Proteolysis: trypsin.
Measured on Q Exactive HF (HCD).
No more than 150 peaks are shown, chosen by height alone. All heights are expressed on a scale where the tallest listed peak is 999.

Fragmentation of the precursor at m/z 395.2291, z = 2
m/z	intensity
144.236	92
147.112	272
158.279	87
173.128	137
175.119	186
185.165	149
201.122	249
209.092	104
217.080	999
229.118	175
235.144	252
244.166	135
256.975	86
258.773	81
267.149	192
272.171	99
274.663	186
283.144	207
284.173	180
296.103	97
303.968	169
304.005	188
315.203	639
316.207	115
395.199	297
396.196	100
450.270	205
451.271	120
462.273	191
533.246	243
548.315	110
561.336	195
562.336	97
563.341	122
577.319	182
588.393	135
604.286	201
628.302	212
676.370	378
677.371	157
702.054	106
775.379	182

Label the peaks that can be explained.
315.203 is y3+ | 676.370 is y6+ | 147.112 is y1+ | 201.122 is a2+ | 561.336 is y5+ | 462.273 is y4+ | 229.118 is b2+ | 677.371 is y6+ iso1 | 316.207 is y3+ iso1 | 562.336 is y5+ iso1

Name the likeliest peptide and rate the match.
1. IDVFPAK (very high)